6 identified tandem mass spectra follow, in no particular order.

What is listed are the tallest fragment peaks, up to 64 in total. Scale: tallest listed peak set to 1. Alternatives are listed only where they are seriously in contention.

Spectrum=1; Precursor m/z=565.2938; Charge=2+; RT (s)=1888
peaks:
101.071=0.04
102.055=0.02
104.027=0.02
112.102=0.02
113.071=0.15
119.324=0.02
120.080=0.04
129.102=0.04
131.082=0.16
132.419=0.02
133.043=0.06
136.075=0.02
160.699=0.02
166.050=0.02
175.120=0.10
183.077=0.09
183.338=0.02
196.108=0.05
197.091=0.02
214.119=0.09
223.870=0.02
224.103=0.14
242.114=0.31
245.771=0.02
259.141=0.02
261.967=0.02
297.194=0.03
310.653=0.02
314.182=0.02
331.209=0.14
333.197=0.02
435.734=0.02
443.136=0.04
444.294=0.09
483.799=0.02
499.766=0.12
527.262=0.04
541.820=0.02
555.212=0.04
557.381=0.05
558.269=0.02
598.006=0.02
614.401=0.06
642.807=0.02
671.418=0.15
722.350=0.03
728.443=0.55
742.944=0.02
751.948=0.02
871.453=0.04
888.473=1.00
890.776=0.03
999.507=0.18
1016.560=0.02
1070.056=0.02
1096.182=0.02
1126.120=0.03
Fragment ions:
y1 +R	175.120
y3 +GV	331.209
y4 +L	444.294
y5 +L	557.381
y6 +G	614.401
y7 +G	671.418
y8 +G	728.443
y9 +C[+57.0215]	888.473
b2 +[+42.0106]-AQ	242.114
y3-NH3	314.182
y9-NH3	871.453
y10-NH3	999.507
b2-H2O	224.103
a2	214.119
Imm-Q	101.071
Imm-C(cam)	133.043
Sequences that fit: {"[+42.0106]-AQC[+57.0215]GGGLLGVR": "very strong"}
Modifications: acetylation on the N-terminus and carbamidomethylation on C3

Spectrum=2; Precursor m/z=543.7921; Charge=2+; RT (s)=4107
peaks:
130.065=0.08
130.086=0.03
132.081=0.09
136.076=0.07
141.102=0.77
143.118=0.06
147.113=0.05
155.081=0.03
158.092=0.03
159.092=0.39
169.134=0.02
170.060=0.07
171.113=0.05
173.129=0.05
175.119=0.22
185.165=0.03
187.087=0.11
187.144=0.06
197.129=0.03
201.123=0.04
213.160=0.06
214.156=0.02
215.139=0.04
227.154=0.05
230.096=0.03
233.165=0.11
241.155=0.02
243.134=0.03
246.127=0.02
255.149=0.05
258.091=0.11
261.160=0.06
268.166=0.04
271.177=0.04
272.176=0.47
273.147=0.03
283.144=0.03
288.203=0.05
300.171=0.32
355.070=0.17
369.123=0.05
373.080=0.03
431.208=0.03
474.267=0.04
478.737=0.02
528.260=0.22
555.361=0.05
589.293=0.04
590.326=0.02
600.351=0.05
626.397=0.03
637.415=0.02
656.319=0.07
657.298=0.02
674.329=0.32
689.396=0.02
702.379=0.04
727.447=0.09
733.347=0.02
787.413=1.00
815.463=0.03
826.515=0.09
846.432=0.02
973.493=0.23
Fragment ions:
y1 +R	175.119
y2 +I	288.203
y4++ +PC[+57.0215]	273.147
y5 +E	674.329
y6 +L	787.413
y7 +W	973.493
b2 +IW	300.171
y1-NH3	158.092
y2-NH3	271.177
y3-NH3	431.208
y4-NH3	528.260
y5-H2O	656.319
y5-NH3	657.298
y7-NH3++	478.737
a2	272.176
LE-CO internal	215.139
PC[+57.0215]-CO internal	230.096
LE internal	243.134
PC[+57.0215] internal	258.091
Imm-W	159.092
Sequences that fit: {"IWLEPC[+57.0215]IR": "very strong"}
Modifications: carbamidomethylation on C6

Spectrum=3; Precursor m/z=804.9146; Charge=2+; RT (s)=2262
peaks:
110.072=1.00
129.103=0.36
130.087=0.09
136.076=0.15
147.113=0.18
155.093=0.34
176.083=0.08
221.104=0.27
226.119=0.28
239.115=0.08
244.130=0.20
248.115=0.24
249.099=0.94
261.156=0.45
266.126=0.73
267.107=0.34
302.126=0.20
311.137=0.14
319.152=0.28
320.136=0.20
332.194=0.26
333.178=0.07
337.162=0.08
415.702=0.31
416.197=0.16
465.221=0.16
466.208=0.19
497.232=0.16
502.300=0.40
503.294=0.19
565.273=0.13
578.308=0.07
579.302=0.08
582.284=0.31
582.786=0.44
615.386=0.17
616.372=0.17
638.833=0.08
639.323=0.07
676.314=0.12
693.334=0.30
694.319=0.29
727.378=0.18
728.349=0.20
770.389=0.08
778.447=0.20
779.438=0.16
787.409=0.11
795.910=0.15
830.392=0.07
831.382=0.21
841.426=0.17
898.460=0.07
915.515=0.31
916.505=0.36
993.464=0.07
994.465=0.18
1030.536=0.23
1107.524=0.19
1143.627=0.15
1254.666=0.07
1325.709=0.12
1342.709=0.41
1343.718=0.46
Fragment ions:
y1 +K	147.113
y2 +N	261.156
y3 +A	332.194
y5 +GL	502.300
y6 +L	615.386
y7 +Y	778.447
y8 +H	915.515
y9 +D	1030.536
y10 +I	1143.627
y12 +AQ	1342.709
b2 +HQ	266.126
b3 +A	337.162
b4 +Q	465.221
b5 +I	578.308
b6 +D	693.334
b7 +H	830.392
b7++	415.702
b8 +Y	993.464
b8++	497.232
b10++ +LG	582.284
b11++ +L	638.833
y1-H2O	129.103
y1-NH3	130.087
y2-NH3	244.130
y11-NH3	1254.666
y13-NH3++	727.378
b2-H2O	248.115
b2-NH3	249.099
b3-H2O	319.152
b3-NH3	320.136
b6-NH3	676.314
parent-NH3++	795.910
Imm-H	110.072
Imm-Y	136.076
b10++ isotope	582.786
b8 isotope	994.465
y12 isotope	1343.718
Sequences that fit: {"HQAQIDHYLGLANK via the M+1 peak": "strong"}
Modifications: none

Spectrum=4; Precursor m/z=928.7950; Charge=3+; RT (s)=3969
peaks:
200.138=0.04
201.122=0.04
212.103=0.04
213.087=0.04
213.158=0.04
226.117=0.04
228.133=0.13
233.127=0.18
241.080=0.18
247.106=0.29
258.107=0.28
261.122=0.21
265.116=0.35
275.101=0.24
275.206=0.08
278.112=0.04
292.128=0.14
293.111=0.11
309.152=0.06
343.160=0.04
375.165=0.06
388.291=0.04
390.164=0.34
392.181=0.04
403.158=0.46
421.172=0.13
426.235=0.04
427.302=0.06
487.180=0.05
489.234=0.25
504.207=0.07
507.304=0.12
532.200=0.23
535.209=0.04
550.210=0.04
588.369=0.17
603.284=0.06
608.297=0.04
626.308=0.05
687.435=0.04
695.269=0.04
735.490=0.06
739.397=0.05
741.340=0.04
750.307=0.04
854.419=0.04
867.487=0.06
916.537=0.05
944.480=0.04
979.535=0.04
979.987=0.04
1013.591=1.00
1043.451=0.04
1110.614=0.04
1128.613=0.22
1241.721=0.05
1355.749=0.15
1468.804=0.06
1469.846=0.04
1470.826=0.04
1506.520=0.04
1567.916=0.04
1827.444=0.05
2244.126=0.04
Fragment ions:
y2 +KK	275.206
y3 +I	388.291
y5 +AE	588.369
y6 +V	687.435
y9 +GAT	916.537
y10 +P	1013.591
y10++	507.304
y11 +D	1128.613
y12 +L	1241.721
y13 +N	1355.749
y15 +VL	1567.916
b2 +EY	293.111
b3 +Q	421.172
b4 +E	550.210
y11-H2O	1110.614
b2-H2O	275.101
b3-H2O	403.158
b4-H2O	532.200
b5-H2O	695.269
a2	265.116
LN-CO internal	200.138
TV internal	201.122
NP internal	212.103
DP internal	213.087
VL internal	213.158
PGA internal	226.117
LN internal	228.133
PY-CO internal	233.127
QE internal	258.107
PY internal	261.122
YN internal	278.112
YQ internal	292.128
NLD internal	343.160
YNP internal	375.165
PYE internal	390.164
YEV internal	392.181
PGATV internal	426.235
PYEV internal	489.234
EYNP internal	504.207
QEYN internal	535.209
Sequences that fit: {"EYQEYNPYEVLNLDPGATVAEIKK via the M+1 peak": "strong"}
Modifications: none

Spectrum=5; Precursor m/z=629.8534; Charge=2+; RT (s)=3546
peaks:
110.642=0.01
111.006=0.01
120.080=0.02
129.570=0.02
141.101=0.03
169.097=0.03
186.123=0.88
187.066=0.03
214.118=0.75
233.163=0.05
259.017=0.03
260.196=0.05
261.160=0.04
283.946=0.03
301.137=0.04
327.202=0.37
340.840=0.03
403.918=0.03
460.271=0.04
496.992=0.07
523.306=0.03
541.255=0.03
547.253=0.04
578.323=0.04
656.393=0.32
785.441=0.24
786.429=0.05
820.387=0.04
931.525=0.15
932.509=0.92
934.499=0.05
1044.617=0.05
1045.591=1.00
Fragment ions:
y2 +LK	260.196
y4 +AE	460.271
y6 +PV	656.393
y7 +Q[+0.9840]	785.441
y8 +F	932.509
y9 +I	1045.591
y9++	523.306
b2 +NV	214.118
b3 +I	327.202
a2	186.123
IF-CO internal	233.163
IF internal	261.160
Imm-F	120.080
Sequences that fit: {"NVIFQ[+0.9840]PVAELK": "very strong"}
Modifications: deamidation on Q5

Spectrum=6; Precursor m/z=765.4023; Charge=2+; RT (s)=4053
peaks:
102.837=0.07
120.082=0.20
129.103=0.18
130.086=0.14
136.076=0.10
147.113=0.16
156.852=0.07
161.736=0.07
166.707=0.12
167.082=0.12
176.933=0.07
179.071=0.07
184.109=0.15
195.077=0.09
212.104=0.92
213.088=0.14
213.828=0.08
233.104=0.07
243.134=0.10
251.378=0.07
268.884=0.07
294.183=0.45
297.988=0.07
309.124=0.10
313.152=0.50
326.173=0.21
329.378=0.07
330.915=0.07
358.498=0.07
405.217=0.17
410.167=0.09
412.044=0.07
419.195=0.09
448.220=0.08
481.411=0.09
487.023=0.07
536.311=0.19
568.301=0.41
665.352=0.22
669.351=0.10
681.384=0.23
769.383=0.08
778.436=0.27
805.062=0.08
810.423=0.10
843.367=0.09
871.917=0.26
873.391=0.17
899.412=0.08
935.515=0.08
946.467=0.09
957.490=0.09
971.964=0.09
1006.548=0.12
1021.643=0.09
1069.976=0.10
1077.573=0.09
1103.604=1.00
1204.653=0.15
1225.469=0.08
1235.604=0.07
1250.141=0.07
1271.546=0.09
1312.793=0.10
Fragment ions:
y1 +K	147.113
y2 +F	294.183
y4 +IE	536.311
y5 +E	665.352
y6 +L	778.436
y8 +DI	1006.548
y9 +P	1103.604
y10 +T	1204.653
b2 +[+43.0058]-AP	212.104
y1-H2O	129.103
y1-NH3	130.086
y3-H2O	405.217
b3-NH3	309.124
b4-NH3	410.167
a2	184.109
PD internal	213.088
LE internal	243.134
PNT internal	313.152
PDI internal	326.173
PDILE internal	568.301
PDILEI internal	681.384
Imm-F	120.082
Sequences that fit: {"[+43.0058]-APNTPDILEIEFK": "very strong"}
Modifications: carbamylation on the N-terminus

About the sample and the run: Origin (species): Homo sapiens. Protease for the digest: trypsin. Fragmentation mode: HCD.